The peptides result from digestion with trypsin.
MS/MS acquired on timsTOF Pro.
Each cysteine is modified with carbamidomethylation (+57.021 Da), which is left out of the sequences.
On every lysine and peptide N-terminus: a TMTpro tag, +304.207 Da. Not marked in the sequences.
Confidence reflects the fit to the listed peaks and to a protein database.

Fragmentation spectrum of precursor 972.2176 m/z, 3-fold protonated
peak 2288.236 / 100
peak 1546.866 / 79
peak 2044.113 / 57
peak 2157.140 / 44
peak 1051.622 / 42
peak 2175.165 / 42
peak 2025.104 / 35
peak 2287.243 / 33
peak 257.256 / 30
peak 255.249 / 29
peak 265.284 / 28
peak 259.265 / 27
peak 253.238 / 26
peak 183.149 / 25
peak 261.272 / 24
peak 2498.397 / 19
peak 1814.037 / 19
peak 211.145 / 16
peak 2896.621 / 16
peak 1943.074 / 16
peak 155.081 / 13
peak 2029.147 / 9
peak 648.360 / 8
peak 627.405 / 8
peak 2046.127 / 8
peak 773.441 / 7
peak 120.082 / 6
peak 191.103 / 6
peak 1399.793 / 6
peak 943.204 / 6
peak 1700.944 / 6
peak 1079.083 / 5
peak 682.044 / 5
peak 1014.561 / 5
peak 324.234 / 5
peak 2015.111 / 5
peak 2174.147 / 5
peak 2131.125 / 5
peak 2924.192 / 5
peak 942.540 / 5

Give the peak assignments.
191.103,y2
627.405,y6
1051.622,b4
1399.793,b8
1546.866,b9
1700.944,b11
1814.037,b12
1943.074,b13
2044.113,b14
2175.165,b15
2288.236,b16
2498.397,b18
2157.140,b15-18
1079.083,b15-18^2+
155.081,internal GP
183.149,internal LP-28
211.145,internal LP
120.082,Imm-F

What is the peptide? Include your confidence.
CGPKPPPGFPGLETMLPLLLTA
Match confidence: confident, 99%

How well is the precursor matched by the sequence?
The computed m/z is 972.2192; the error is therefore -1.6 ppm.

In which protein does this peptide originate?
Multifunctional protein CAD (Cad, A0A9J7GDP4), residues 1696 to 1717; the same sequence is also encoded elsewhere (other genes: 1).